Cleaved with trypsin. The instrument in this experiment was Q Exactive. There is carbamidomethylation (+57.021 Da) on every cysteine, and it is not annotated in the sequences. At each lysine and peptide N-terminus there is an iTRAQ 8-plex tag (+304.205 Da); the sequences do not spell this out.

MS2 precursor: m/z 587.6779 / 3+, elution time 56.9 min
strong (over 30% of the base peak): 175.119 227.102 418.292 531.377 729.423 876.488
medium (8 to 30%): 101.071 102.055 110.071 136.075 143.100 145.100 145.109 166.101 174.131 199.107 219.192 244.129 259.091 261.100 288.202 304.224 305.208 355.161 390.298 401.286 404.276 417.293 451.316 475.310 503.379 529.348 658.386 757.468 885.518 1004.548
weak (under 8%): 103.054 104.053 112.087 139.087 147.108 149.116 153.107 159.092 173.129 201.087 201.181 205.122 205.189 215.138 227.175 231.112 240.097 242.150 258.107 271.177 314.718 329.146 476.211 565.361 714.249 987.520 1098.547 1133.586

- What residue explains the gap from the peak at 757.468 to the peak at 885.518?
  The peaks are 128.050 apart, matching glutamine (Q) with residue mass 128.059.

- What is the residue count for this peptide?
  Length: 12 residues.

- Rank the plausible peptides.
  LLPEQFAEQLIR
Est. probability: 99%

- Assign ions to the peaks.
  - imm. Q, 101.07
- imm. E, 102.06
- imm. R-NH3, 112.09
- y1, 175.12
- int PE-CO, 199.11
- int AE, 201.09
- int PE, 227.10
- int LI, 227.18
- int EQ-H2O, 240.10
- int QL, 242.15
- int EQ, 258.11
- y2-NH3, 271.18
- y2, 288.20
- int AEQ, 329.15
- int PEQ, 355.16
- a1, 390.30
- y3, 401.29
- b1, 418.29
- int EQFA, 476.21
- a2, 503.38
- y4, 529.35
- b2, 531.38
- y5, 658.39
- y6, 729.42
- b4, 757.47
- y7, 876.49
- b5, 885.52
- y8-NH3, 987.52
- y8, 1004.55
- y9, 1133.59

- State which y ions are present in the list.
  y1, y2, y3, y4, y5, y6, y7, y8 and y9.

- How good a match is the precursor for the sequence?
  Against the calculated m/z of 587.6786, the error is -1.2 ppm.

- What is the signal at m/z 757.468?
  The ion observed at m/z 757.468 is b4. It represents the first 4 residues (LLPE), charge 1+.

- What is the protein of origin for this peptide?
  Deoxynucleoside triphosphate triphosphohydrolase SAMHD1 (A0A2D1CID5), residues 521 to 532.